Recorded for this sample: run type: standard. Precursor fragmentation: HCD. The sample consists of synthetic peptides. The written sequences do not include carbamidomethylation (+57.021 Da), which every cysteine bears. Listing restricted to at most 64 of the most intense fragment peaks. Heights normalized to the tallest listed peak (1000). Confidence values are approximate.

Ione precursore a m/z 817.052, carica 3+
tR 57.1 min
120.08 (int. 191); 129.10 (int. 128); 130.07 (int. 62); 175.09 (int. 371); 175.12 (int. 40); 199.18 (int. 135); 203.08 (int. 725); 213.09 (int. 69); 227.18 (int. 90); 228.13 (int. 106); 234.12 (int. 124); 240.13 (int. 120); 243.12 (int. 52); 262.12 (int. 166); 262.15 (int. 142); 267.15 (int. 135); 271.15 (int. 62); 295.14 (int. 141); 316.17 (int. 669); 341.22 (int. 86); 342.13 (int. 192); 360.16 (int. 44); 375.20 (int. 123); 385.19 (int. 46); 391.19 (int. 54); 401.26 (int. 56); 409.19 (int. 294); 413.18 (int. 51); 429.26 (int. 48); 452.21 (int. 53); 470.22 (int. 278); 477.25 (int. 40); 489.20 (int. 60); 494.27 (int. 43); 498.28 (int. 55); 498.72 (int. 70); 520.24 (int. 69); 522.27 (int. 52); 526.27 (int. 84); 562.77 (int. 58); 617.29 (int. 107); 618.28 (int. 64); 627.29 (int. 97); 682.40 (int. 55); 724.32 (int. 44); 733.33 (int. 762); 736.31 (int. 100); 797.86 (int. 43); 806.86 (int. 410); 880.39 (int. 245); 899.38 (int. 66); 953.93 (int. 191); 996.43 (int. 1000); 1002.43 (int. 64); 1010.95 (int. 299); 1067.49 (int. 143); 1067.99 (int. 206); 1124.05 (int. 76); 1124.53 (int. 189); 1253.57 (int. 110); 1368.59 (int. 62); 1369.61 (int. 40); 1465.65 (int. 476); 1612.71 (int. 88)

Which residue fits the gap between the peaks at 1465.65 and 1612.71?
Gap 147.06: phenylalanine (F), residue mass 147.07.

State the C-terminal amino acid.
Arginine (R).

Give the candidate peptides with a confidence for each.
MALLNFFFPDEKPYSEEESR, probability 99%

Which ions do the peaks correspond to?
262.15 y2
391.19 y3
520.24 y4
736.31 y6
899.38 y7
996.43 y8
498.72 y8^2
1124.53 y9
562.77 y9^2
1253.57 y10
627.29 y10^2
1368.59 y11
1465.65 y12
733.33 y12^2
1612.71 y13
806.86 y13^2
880.39 y14^2
953.93 y15^2
1010.95 y16^2
1067.49 y17^2
203.08 b2
316.17 b3
429.26 b4
618.28 y10-18^2
724.32 y12-18^2
797.86 y13-18^2
1002.43 y16-17^2
526.27 b5-17
175.09 a2
401.26 a4
199.18 internal LL-28
213.09 internal PD
227.18 internal LL
228.13 internal LN
234.12 internal NF-28
262.12 internal NF
267.15 internal FF-28
295.14 internal FF
341.22 internal LLN
342.13 internal PDE
360.16 internal FPD
375.20 internal LNF
409.19 internal NFF
470.22 internal PDEK
489.20 internal FPDE
522.27 internal LNFF
120.08 Imm-F
1067.99 y17^2 M+1

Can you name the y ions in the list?
y2, y3, y4, y6, y7, y8, y9, y10, y11, y12, y13, y14, y15, y16 and y17.